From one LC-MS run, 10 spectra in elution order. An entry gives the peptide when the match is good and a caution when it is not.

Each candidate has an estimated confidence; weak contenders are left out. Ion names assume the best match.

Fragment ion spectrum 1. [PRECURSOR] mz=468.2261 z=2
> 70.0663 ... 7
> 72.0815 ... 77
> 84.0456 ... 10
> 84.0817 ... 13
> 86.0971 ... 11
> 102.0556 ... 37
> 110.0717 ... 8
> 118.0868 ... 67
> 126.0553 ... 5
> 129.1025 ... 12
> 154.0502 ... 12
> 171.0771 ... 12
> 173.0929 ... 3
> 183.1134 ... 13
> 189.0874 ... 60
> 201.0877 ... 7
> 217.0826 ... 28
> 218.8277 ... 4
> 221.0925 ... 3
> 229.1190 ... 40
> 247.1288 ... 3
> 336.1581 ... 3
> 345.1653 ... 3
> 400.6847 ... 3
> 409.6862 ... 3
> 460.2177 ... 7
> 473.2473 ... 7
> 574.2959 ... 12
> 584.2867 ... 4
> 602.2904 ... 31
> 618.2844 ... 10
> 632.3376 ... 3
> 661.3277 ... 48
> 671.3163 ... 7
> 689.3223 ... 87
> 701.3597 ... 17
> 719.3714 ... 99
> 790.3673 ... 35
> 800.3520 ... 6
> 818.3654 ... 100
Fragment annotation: y1 +V (118.0868) | y2 +E (247.1288) | y6 (632.3376) | y7 +S (719.3714) | b2 +SE (217.0826) | b4 +SR (460.2177) | b6 +TG (618.2844) | b7 +A (689.3223) | b7^2 (345.1653) | b8 +E (818.3654) | b8^2 (409.6862) | y2-H2O (229.1190) | y7-H2O (701.3597) | b7-H2O (671.3163) | b7-H2O^2 (336.1581) | b8-H2O (800.3520) | b8-H2O^2 (400.6847) | a2 (189.0874) | a7 (661.3277) | a8 (790.3673) | internal AE-CO (173.0929) | internal AE (201.0877) | imm. V (72.0815) | imm. E-H2O (84.0456) | imm. E (102.0556)
First choice: SESRTGAEV (95%)
Calculated monoisotopic mass: 934.4356 Da
Precursor error: +2.2 ppm
Organism: Homo sapiens

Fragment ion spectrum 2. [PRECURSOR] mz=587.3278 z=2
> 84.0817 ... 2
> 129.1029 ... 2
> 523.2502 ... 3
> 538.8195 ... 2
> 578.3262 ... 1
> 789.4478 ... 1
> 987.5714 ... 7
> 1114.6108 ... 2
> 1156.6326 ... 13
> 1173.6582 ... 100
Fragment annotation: y6 (789.4478) | p-H2O^2 (578.3262) | imm. K-NH3 (84.0817)
First choice: RIDRKVNSW (60%) / anything else (40%)

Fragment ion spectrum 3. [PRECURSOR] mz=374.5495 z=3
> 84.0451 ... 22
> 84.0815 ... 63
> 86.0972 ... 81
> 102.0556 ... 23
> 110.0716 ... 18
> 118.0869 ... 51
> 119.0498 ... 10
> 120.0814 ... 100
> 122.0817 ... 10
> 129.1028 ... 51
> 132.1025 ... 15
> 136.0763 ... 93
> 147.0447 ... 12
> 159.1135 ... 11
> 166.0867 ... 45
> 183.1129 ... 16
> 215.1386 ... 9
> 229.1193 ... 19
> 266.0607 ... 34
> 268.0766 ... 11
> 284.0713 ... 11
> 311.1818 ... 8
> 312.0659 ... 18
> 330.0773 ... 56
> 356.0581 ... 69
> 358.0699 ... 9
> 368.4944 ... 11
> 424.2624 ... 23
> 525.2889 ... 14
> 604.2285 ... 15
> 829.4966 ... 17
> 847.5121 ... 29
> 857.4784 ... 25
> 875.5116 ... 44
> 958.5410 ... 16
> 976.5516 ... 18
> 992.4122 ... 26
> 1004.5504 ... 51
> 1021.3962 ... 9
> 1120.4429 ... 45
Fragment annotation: y1 +V (118.0869) | b7 (875.5116) | b8 +E (1004.5504) | y2-H2O (229.1193) | a7 (847.5121) | a8 (976.5516) | imm. E-H2O (84.0451) | imm. K-NH3 (84.0815) | imm. E (102.0556) | imm. F (120.0814)
First choice: REKKFSVEV (90%)
Calculated monoisotopic mass: 1120.6241 Da
Precursor error: +2.3 ppm
Organism: Homo sapiens

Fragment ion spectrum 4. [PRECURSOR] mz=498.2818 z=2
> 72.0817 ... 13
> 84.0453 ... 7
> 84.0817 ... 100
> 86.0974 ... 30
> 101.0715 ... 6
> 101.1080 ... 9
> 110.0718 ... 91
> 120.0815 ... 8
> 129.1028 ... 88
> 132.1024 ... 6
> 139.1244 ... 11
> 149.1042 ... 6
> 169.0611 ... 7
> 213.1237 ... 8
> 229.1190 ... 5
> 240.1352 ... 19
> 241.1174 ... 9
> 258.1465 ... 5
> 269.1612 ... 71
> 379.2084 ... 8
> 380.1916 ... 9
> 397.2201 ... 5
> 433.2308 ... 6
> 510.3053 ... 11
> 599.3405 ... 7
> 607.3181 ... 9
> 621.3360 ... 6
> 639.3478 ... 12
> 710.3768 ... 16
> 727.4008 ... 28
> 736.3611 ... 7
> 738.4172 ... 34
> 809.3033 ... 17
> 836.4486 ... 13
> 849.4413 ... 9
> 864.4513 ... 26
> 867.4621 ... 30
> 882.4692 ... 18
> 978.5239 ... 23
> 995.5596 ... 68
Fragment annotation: y1 +I (132.1024) | y2 +H (269.1612) | y3 +Q (397.2201) | y4 +L (510.3053) | y5 +E (639.3478) | y6 +V (738.4172) | y7 +E (867.4621) | b2 +KE (258.1465) | b5 +VEL (599.3405) | b6 +Q (727.4008) | y3-H2O (379.2084) | y3-NH3 (380.1916) | y5-H2O (621.3360) | y7-H2O (849.4413) | b2-H2O (240.1352) | b2-NH3 (241.1174) | b6-NH3 (710.3768) | a1 (101.1080) | p (995.5596) | internal EV (229.1190) | imm. V (72.0817) | imm. E-H2O (84.0453) | imm. K-NH3 (84.0817) | imm. L/I (86.0974) | imm. Q (101.0715) | imm. H (110.0718)
First choice: KEVELQHI (99%)
Calculated monoisotopic mass: 994.5447 Da
Precursor error: +4.3 ppm
Organism: Homo sapiens

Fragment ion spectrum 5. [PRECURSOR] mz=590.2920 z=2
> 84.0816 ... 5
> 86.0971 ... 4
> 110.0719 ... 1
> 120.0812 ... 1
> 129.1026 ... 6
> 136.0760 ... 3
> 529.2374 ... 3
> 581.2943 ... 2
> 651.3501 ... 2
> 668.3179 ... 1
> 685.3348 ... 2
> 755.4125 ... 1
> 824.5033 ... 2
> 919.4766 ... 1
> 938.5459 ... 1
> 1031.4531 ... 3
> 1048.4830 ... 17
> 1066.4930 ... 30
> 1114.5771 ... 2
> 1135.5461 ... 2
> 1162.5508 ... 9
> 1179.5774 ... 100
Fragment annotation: y5 (651.3501) | b4 (529.2374) | b5 +R (685.3348) | b8 +FTD (1048.4830) | b5-NH3 (668.3179) | b8-NH3 (1031.4531) | p-H2O^2 (581.2943) | p (1179.5774) | imm. L/I (86.0971) | imm. F (120.0812)
First choice: REQDRFTDI (90%)
Calculated monoisotopic mass: 1178.5680 Da
Precursor error: +1.2 ppm
Organism: Homo sapiens

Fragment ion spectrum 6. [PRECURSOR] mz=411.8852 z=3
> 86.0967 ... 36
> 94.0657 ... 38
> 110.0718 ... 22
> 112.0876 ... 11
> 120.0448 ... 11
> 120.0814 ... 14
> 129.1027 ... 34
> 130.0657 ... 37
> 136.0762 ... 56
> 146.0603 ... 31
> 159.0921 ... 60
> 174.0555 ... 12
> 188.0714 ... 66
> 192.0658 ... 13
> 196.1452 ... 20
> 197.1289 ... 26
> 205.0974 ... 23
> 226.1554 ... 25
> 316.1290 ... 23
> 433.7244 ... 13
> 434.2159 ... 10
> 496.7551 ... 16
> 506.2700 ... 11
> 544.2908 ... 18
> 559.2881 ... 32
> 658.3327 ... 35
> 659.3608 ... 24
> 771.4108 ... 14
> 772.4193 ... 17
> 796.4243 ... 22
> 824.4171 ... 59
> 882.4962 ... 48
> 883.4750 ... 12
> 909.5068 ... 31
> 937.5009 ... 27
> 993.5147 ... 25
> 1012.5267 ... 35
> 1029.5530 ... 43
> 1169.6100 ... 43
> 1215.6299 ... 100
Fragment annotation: y1 +W (205.0974) | y4 +PKE (559.2881) | y7^2 +YRN (496.7551) | b6 (772.4193) | b8 +KE (1029.5530) | y2-H2O (316.1290) | b4-NH3 (544.2908) | b5-NH3 (658.3327) | b7-H2O (882.4962) | b7-NH3 (883.4750) | b8-NH3 (1012.5267) | b8-H2O^2 (506.2700) | internal YRN (434.2159) | imm. L/I (86.0967) | imm. R-NH3 (112.0876) | imm. Y (136.0762) | imm. W (159.0921)
First choice: QLYRNPKEW (99%)
Calculated monoisotopic mass: 1232.6302 Da
Precursor error: +2.9 ppm
Organism: Homo sapiens

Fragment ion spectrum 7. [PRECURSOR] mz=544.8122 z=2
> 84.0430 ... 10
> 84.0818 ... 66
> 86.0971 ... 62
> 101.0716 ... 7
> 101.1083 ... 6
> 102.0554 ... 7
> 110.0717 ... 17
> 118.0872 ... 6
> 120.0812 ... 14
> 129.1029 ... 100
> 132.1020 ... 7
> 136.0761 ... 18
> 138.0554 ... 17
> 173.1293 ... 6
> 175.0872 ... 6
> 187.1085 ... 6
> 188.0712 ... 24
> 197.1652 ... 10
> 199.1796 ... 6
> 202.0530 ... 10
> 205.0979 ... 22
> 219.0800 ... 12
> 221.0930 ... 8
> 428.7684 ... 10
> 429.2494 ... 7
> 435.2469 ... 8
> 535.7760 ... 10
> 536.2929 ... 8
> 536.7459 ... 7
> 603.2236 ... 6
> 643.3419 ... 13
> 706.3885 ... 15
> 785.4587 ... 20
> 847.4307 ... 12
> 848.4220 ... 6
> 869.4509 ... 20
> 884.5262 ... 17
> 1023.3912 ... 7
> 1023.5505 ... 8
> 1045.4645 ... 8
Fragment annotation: y1 +W (205.0979) | y7 (847.4307) | b7 (785.4587) | b8 +V (884.5262) | a1 (101.1083) | p-NH3^2 (536.2929) | imm. K-NH3 (84.0818) | imm. L/I (86.0971)
First choice: KISNKVDVW (90%)
Calculated monoisotopic mass: 1087.6026 Da
Precursor error: +6.7 ppm

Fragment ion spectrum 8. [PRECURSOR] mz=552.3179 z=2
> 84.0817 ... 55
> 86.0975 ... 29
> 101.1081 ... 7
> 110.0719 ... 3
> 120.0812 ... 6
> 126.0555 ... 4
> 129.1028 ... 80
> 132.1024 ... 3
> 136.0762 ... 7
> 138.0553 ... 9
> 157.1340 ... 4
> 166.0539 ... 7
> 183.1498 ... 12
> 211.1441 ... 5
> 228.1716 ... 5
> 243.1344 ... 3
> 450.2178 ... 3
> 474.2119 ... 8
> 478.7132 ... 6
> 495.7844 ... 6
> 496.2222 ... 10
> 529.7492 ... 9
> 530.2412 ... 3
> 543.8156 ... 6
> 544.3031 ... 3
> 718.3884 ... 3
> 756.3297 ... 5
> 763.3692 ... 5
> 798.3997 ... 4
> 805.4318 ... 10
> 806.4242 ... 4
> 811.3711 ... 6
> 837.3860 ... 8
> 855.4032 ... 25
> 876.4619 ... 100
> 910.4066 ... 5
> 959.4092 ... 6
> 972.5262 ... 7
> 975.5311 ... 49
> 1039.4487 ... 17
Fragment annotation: y1 +L (132.1024) | y6 (718.3884) | y7 +S (805.4318) | y8 +A (876.4619) | y9 +V (975.5311) | b2 +KV (228.1716) | b9 (972.5262) | y2-H2O (243.1344) | b2-NH3 (211.1441) | a1 (101.1081) | internal RGME (474.2119) | imm. K-NH3 (84.0817) | imm. L/I (86.0975)
First choice: KVASLRGMEL (99%)
Calculated monoisotopic mass: 1102.6169 Da
Precursor error: +4.0 ppm
Organism: Homo sapiens

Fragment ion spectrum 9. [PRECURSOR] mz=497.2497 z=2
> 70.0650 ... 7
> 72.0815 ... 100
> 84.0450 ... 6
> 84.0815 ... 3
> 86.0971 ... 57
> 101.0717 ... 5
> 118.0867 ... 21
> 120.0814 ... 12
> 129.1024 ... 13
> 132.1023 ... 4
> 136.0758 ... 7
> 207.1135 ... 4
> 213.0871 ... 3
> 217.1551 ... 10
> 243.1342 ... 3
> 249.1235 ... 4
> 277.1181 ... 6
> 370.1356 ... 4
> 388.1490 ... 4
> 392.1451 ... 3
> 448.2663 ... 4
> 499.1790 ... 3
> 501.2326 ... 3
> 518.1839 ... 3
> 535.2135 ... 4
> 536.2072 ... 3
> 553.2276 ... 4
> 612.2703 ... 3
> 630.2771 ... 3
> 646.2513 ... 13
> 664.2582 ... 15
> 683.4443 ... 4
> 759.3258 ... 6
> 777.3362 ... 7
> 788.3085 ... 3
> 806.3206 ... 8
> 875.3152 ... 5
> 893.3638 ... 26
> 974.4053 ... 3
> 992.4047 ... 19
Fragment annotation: y1 +V (118.0867) | y2 +V (217.1551) | b2 +FE (277.1181) | b3 +D (392.1451) | b5 +GS (536.2072) | b6 +Q (664.2582) | b7 +L (777.3362) | b5-H2O (518.1839) | b6-H2O (646.2513) | b7-H2O (759.3258) | a2 (249.1235) | internal DGSQ (388.1490) | imm. V (72.0815) | imm. E-H2O (84.0450) | imm. L/I (86.0971) | imm. Q (101.0717) | imm. F (120.0814)
First choice: FEDGSQLVV (99%)
Calculated monoisotopic mass: 992.4815 Da
Precursor error: +3.4 ppm
Organism: Homo sapiens

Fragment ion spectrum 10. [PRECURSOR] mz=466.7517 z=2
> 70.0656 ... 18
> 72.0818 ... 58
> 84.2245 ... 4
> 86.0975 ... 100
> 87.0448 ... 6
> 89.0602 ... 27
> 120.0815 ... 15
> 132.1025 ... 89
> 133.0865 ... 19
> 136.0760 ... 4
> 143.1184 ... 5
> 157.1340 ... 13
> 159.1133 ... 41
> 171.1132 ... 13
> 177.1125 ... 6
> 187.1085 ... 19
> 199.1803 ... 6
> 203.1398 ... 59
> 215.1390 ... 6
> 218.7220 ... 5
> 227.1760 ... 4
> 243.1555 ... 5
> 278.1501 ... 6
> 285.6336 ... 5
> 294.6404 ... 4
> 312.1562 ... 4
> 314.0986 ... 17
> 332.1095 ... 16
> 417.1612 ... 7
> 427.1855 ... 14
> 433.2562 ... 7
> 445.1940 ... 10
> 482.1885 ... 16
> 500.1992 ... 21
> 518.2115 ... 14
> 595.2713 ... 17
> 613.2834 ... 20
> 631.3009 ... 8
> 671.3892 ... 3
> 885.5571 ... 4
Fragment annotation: y1 +L (132.1025) | y2 +A (203.1398) | b2 +SV (187.1085) | b4 +DD (417.1612) | b5 +T (518.2115) | b6 +I (631.3009) | b5-H2O (500.1992) | b6-H2O (613.2834) | a2 (159.1133) | internal VA-CO (143.1184) | internal VA (171.1132) | internal TI (215.1390) | internal DDT-H2O (314.0986) | internal DDT (332.1095) | internal DDTI (445.1940) | imm. V (72.0818) | imm. L/I (86.0975)
First choice: SVDDTIVAL (99%)
Calculated monoisotopic mass: 931.4862 Da
Precursor error: +2.8 ppm
Organism: Homo sapiens

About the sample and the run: Origin (species): Homo sapiens. Sample details: extract: MHC class I immunoprecipitated peptides. No digest: the peptides were measured without adding a protease. What were the spectra measured on? orbitrap.